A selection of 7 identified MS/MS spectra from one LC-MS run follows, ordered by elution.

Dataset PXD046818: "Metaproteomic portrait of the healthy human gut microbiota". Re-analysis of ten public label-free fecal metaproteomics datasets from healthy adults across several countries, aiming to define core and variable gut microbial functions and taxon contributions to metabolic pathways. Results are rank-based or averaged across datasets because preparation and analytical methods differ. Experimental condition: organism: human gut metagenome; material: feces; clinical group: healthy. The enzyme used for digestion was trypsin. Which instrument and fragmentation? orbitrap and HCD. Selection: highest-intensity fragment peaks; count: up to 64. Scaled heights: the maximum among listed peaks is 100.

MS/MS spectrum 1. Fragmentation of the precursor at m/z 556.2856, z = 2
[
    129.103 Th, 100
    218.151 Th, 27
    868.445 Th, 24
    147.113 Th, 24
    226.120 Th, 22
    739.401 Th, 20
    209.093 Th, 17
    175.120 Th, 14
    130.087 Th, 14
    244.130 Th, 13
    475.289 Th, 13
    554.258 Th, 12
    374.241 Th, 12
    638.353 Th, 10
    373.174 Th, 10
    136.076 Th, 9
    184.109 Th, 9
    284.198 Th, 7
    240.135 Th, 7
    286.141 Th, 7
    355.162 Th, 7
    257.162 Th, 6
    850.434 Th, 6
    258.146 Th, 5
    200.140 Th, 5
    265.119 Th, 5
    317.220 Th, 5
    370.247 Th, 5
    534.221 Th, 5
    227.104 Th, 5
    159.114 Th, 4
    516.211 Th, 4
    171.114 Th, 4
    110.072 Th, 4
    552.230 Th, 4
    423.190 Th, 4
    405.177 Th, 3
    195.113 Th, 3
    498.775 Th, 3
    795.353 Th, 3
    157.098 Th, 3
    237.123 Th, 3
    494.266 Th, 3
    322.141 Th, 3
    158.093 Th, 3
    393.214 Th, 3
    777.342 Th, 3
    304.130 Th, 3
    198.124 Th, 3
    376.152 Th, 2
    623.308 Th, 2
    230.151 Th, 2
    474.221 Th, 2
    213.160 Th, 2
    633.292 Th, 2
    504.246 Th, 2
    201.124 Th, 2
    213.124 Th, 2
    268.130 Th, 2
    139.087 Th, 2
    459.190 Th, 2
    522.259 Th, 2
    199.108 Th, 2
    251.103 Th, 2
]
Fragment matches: y1 +K 147.113; y2 +A 218.151; y3 +V 317.220; y4 +G 374.241; y5 +T 475.289; y6 +Y 638.353; y7 +T 739.401; y8 +E 868.445; y9²⁺ +K 498.775; b2 +DK 244.130; b3 +E 373.174; b4 +T 474.221; b7 +YTG 795.353; y1-H2O 129.103; y1-NH3 130.087; y2-H2O 200.140; y2-NH3 201.124; y8-H2O 850.434; b2-H2O 226.120; b2-NH3 227.104; b3-H2O 355.162; b7-H2O 777.342; int GV 157.098; int VA 171.114; int KE-CO 230.151; int TY-CO 237.123; int KE-H2O 240.135; int KE 258.146; int TY 265.119; int YTG-H2O 304.130; int YTG 322.141; int TYTG 423.190; int KETY 522.259; Y immonium 136.076
Proposed sequence: DKETYTGVAK (prob. 0.99)
Modified residues: none; Bond coverage: 9 of 9; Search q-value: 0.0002; Order not fixed by the main ion series: none

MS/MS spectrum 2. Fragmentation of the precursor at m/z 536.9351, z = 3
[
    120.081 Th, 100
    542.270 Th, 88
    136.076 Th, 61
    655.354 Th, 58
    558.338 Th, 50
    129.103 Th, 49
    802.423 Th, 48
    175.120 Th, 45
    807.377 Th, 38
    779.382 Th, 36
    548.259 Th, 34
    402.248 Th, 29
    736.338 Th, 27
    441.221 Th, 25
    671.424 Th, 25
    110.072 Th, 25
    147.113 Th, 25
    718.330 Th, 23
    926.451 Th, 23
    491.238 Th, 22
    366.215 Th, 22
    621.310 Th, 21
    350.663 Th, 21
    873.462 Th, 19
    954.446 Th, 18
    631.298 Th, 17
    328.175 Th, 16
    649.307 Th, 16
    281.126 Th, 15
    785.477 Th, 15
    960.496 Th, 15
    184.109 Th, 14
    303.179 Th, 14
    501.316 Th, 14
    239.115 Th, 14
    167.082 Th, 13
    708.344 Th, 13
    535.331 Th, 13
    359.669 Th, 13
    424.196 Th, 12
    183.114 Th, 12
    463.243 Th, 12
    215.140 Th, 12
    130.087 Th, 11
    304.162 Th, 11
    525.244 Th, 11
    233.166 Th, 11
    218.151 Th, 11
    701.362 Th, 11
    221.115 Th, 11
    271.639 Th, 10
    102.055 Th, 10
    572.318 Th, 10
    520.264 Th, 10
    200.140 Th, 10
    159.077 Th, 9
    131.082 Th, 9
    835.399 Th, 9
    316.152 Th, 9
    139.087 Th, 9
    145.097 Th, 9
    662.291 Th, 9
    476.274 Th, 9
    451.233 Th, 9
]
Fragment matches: y1 +R 175.120; y2 +E 304.162; y3 +H 441.221; y3²⁺ 221.115; y4 +T 542.270; y4²⁺ 271.639; y5 +I 655.354; y6 +F 802.423; y7 +A 873.462; y8 +S 960.496; b4 328.175; b5 +Y 491.238; b6 +G 548.259; b7 +T 649.307; b8 +S 736.338; b9 +A 807.377; b10 +F 954.446; y3-NH3 424.196; y4-NH3 525.244; b7-H2O 631.298; b7-H2O²⁺ 316.152; b8-H2O 718.330; b8-H2O²⁺ 359.669; a5 463.243; a6 520.264; a7 621.310; a8 708.344; a9 779.382; a10 926.451; int GT-CO 131.082; int GT 159.077; int IT 215.140; int TH 239.115; E immonium 102.055; H immonium 110.072; F immonium 120.081; Y immonium 136.076
Proposed sequence: RGGGYGTSAFITHER (prob. 0.99)
Modified residues: none; Bond coverage: 11 of 14; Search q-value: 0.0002; Order not fixed by the main ion series: R1-G4

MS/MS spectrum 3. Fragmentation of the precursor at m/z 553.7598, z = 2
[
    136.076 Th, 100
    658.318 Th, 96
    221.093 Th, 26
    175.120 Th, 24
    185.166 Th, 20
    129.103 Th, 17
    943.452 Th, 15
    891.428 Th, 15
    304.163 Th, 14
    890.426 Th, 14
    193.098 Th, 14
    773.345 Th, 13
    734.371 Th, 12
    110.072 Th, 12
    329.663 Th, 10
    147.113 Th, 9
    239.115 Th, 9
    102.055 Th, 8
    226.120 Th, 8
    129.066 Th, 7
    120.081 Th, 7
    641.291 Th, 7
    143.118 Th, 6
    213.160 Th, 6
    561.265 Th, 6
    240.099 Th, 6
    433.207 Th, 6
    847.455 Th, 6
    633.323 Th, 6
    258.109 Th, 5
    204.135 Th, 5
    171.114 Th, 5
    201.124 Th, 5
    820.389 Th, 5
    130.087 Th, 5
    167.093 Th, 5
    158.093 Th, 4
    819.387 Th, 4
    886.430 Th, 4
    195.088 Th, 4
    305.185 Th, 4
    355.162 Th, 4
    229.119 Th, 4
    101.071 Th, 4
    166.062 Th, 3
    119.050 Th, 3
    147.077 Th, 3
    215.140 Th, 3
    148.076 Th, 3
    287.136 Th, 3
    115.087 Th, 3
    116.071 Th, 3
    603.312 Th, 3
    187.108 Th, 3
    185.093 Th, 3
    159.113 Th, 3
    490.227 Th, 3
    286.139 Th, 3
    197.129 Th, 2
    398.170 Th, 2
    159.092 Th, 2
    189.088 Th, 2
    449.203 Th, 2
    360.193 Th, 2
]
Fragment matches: y1 +R 175.120; y2 +E 304.163; y3 +E 433.207; y4 +Q 561.265; y5 +P 658.318; y5²⁺ 329.663; y6 +D 773.345; y7 +L 886.430; y8 +G 943.452; b2 +YG 221.093; b4 +LD 449.203; y1-NH3 158.093; y2-NH3 287.136; y5-NH3 641.291; a2 193.098; int GL-CO 143.118; int GL 171.114; int LD-CO 201.124; int PQ 226.120; int LD 229.119; int QE-H2O 240.099; int QE 258.109; int GLD 286.139; int PQE 355.162; Q immonium 101.071; E immonium 102.055; Y immonium 136.076
Proposed sequence: YGLDPQEER (prob. 0.99)
Modified residues: none; Bond coverage: 8 of 8; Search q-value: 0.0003; Order not fixed by the main ion series: none

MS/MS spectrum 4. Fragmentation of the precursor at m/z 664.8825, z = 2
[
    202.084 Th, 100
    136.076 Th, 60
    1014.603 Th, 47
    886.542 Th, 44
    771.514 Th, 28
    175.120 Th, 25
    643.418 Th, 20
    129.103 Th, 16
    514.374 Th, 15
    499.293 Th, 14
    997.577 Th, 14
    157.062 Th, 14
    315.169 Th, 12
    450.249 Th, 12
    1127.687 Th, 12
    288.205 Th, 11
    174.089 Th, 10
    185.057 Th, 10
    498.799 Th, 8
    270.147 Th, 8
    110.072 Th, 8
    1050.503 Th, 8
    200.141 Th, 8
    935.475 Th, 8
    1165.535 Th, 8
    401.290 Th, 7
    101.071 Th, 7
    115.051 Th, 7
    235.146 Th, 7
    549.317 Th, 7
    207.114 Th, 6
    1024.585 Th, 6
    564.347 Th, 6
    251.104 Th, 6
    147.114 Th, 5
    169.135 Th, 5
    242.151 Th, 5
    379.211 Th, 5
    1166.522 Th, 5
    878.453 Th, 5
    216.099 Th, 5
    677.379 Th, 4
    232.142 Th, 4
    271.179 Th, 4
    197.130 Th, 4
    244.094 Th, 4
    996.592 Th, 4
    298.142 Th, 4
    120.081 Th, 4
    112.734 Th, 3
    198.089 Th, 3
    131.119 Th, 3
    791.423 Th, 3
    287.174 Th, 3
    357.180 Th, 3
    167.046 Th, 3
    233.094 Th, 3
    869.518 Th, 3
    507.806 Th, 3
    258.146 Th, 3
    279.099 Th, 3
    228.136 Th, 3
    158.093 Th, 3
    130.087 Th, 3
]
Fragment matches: y1 +R 175.120; y2 +L 288.205; y3 +I 401.290; y4 +L 514.374; y5 +E 643.418; y6 +K 771.514; y7 +D 886.542; y8 +Q 1014.603; y8²⁺ 507.806; y9 +I 1127.687; y9²⁺ 564.347; b2 +SN 202.084; b3 +I 315.169; y1-NH3 158.093; y2-NH3 271.179; y7-NH3 869.518; y8-H2O 996.592; y8-NH3 997.577; y8-H2O²⁺ 498.799; y8-NH3²⁺ 499.293; b2-NH3 185.057; b3-NH3 298.142; a2 174.089; a3 287.174; int NI-CO 200.141; int QD-CO 216.099; int NI 228.136; int IQ 242.151; int QD 244.094; int KE 258.146; int IQD 357.180; Q immonium 101.071
Proposed sequence: SNIQDKELILR (prob. 0.99)
Modified residues: none; Bond coverage: 9 of 10; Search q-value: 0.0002; Order not fixed by the main ion series: S1-N2

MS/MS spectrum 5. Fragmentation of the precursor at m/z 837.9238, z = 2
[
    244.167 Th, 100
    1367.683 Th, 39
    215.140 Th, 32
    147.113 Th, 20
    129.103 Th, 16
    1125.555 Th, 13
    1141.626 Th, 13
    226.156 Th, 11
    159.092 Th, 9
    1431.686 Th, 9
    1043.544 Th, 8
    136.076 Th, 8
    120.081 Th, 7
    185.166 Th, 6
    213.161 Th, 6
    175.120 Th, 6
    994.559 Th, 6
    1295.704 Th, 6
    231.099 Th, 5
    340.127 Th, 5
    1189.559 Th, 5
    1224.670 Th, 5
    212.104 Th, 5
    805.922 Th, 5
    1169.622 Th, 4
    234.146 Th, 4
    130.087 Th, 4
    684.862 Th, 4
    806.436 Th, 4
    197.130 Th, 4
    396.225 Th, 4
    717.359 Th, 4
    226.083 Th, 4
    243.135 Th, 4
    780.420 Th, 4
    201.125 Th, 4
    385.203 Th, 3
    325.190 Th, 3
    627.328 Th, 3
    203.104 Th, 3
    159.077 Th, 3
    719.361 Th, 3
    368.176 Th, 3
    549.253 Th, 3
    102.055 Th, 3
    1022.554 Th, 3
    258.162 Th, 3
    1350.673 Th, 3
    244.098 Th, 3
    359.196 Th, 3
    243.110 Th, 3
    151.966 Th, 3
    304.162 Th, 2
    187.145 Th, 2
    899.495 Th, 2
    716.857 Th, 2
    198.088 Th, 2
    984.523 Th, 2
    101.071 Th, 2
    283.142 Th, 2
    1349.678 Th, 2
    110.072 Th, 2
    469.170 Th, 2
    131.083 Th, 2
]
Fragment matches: y1 +K 147.113; y2 +P 244.167; y3 +D 359.196; y12²⁺ 716.857; b2 +EI 243.135; b5 +PMR 627.328; b9 1022.554; b10 +F 1169.622; b12 +M(ox)D 1431.686; y1-H2O 129.103; y1-NH3 130.087; y2-H2O 226.156; y9-CH4SO 984.523; y12-CH4SO²⁺ 684.862; b12-CH4SO 1367.683; a1 102.055; a2 215.140; a9 994.559; a10 1141.626; p-CH4SO²⁺ 805.922; int PGQ 283.142; int PMR 385.203; int PGQL 396.225; Q immonium 101.071; F immonium 120.081; y12²⁺+i 717.359
Proposed sequence: EIPMRPGQLFM(ox)DPK (prob. 0.99)
Modified residues: oxidation on M11; Bond coverage: 7 of 13; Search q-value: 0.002; Order not fixed by the main ion series: E1-I2, P3-R5, P6-L9

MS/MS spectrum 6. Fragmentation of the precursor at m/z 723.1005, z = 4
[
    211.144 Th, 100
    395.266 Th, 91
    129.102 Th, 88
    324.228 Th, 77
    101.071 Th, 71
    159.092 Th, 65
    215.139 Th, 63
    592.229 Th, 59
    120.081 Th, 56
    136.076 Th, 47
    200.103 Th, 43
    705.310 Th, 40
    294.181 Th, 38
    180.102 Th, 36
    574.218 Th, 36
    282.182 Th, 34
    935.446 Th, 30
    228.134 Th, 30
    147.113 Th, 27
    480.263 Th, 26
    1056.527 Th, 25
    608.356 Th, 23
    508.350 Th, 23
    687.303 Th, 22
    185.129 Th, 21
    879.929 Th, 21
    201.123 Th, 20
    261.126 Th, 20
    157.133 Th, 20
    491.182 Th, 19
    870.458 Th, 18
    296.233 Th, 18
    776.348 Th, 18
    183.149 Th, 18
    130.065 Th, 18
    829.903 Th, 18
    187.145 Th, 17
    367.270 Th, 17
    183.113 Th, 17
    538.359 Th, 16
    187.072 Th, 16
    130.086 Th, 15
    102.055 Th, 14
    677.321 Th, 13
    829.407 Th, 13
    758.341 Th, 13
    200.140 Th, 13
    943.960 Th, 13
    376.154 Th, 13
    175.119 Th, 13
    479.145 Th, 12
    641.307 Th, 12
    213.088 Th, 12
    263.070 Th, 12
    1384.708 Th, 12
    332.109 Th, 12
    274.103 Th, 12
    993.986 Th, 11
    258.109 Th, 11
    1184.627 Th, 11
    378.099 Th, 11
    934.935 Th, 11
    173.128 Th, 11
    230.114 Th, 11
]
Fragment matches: y1 +K 147.113; y2 +F 294.181; y3 +W 480.263; y4 +K 608.356; y6 +FD 870.458; y7 +W 1056.527; y8 +K 1184.627; y10 +AE 1384.708; y13²⁺ +SGE 829.407; y14²⁺ +T 879.929; y15²⁺ +Q 943.960; b2 +LM(ox) 261.126; b3 +D 376.154; b4 +D 491.182; b5 +T 592.229; b6 +I 705.310; b7 +A 776.348; y1-H2O 129.102; y1-NH3 130.086; y15-NH3²⁺ 935.446; b5-H2O 574.218; b6-H2O 687.303; b7-H2O 758.341; a6 677.321; int GEA 258.109; int SGE 274.103; int DDT 332.109; int M(ox)DD 378.099; int M(ox)DDT 479.145; Q immonium 101.071; E immonium 102.055; F immonium 120.081; W immonium 159.092; y13²⁺+i 829.903
Proposed sequence: LM(ox)DDTIAQVQTSGEAEKWFDKWFK (prob. 0.99)
Modified residues: oxidation on M2; Bond coverage: 17 of 23; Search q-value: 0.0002; Order not fixed by the main ion series: L1-M2, Q8-V9, S12-E14, A15-E16, F19-D20

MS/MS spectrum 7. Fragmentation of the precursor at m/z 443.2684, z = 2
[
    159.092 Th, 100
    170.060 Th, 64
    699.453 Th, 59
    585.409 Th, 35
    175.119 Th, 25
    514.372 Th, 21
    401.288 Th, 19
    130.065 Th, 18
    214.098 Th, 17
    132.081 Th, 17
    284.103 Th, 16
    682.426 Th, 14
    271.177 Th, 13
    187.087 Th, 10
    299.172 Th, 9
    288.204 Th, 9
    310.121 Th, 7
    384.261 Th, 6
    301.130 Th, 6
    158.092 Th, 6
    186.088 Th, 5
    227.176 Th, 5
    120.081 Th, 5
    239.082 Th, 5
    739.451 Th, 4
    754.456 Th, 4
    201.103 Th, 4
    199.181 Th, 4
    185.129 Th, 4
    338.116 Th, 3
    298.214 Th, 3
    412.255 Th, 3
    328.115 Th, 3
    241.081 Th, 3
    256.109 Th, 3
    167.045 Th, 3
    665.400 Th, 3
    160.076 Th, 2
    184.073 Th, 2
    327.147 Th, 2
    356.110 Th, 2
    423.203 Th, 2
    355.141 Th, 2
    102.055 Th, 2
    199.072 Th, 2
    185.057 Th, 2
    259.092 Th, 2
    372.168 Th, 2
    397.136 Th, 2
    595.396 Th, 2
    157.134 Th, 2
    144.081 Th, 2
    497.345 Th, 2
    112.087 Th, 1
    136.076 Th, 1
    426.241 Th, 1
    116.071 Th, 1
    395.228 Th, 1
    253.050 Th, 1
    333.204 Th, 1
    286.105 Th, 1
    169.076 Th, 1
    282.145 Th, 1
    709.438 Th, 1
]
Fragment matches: y1 +R 175.119; y2 +L 288.204; y3 +L 401.288; y4 +L 514.372; y5 +A 585.409; y6 +N 699.453; b2 +WN 301.130; b3 +A 372.168; y1-NH3 158.092; y2-NH3 271.177; y3-NH3 384.261; y4-NH3 497.345; y6-NH3 682.426; b2-NH3 284.103; b3-NH3 355.141; int AL-CO 157.134; int AL 185.129; int NA 186.088; int LL-CO 199.181; int LL 227.176; int ALL 298.214; int NAL 299.172; int NALL 412.255; R-NH3 immonium 112.087; W immonium 159.092
Proposed sequence: WNALLLR (prob. 0.99)
Modified residues: none; Bond coverage: 6 of 6; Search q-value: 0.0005; Order not fixed by the main ion series: none